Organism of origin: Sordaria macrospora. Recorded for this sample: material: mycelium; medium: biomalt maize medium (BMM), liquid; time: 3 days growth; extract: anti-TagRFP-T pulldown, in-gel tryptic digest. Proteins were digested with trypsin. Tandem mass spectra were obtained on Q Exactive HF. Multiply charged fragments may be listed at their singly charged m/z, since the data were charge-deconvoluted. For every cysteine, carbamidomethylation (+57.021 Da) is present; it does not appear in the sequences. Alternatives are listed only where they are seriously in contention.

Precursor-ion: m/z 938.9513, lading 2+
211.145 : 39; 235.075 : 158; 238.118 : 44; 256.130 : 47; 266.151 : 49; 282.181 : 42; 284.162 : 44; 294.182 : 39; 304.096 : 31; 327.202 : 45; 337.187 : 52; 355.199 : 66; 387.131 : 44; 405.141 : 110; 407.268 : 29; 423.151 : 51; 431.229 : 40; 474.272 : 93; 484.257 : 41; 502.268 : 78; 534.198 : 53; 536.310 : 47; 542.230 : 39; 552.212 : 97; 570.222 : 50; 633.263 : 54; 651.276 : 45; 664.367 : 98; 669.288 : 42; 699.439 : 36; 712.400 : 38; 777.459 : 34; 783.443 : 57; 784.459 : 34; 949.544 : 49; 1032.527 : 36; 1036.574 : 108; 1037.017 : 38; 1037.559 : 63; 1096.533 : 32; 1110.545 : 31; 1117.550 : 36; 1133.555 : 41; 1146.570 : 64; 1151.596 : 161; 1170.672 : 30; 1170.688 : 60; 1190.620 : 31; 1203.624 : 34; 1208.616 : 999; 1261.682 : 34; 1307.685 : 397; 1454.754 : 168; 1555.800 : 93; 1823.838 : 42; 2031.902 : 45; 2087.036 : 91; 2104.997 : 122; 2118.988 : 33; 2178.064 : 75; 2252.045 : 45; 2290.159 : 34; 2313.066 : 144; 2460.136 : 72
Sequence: M[Oxidation]SSTFVGN[Deamidated]STAIQELFK
Posterior probability: 0.95
Other candidates: none in contention
Precursor mass error: -2.3 ppm
Backbone bonds with an ion: 13 of 16
Peak labels:
- b2, 235.075
- y2, 294.182
- b3-H2O, 304.096
- b4-H2O, 405.141
- y3, 407.268
- b4, 423.151
- y4, 536.310
- a5, 542.230
- b5-H2O, 552.212
- b5, 570.222
- b6-H2O, 651.276
- y5, 664.367
- b6, 669.288
- y6, 777.459
- y8, 949.544
- y9, 1036.574
- y10, 1151.596
- y11-H2O, 1190.620
- y11, 1208.616
- y12, 1307.685
- y13, 1454.754
- y14, 1555.800